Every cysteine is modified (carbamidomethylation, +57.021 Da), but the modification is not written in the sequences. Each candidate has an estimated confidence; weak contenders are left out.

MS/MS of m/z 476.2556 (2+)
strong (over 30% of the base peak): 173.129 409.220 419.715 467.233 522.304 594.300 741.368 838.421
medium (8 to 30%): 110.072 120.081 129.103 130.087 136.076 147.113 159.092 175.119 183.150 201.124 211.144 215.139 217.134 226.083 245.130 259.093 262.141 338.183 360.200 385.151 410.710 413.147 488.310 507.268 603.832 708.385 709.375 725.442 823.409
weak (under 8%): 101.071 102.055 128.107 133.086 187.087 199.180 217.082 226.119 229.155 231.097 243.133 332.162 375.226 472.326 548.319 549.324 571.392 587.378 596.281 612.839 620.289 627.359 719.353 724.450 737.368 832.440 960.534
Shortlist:
* LPFSFANR, probability 0.99
Modified residues: none | Formula: C45H66N12O11 | Monoisotopic mass: 950.4974 Da | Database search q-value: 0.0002 | Precursor neutral mass: 950.497 Da | Residues whose order the peaks leave open: A6-N7
Annotated peaks:
741.368  y6
594.300  y5
419.715  y7(2+)
838.421  y7
175.119  y1
183.150  a2
120.081  imm. F
507.268  y4
211.144  b2
410.710  y7-H2O(2+)
360.200  y3
332.162  int PFS

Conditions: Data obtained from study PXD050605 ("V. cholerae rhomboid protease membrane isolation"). Organism(s): Vibrio cholerae O1 biovar El Tor str. N16961. Recorded for this sample: strain: N16961; material: membrane fraction; fraction: gel band 10. The protease used was trypsin. Mass spectrometer: Orbitrap Fusion Lumos.